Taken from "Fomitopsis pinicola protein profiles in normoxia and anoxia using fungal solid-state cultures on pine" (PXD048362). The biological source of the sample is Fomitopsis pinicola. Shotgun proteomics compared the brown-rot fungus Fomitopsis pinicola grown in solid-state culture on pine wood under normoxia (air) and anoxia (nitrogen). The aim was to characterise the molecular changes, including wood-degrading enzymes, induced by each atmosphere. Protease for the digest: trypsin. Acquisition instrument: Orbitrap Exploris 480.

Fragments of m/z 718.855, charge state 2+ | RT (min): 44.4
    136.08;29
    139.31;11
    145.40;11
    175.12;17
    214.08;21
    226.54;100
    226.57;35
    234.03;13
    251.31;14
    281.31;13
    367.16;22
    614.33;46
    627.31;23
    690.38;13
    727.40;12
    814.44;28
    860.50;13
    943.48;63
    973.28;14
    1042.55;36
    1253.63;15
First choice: SSGYVESLPENVR
Probability correct: 0.99
Mods: none | Calculated monoisotopic mass: 1435.6943 Da | Share of listed intensity explained: 46% | Cleavages seen: 6 of 12 | Observed mass: 1435.695 Da | Order not fixed by the main ion series: S1-Y4, P9-V12
Fragment annotation: y1 175.12, y5 614.33, y6 727.40, y7 814.44, y8 943.48, y9 1042.55, b3-H2O 214.08, imm. Y 136.08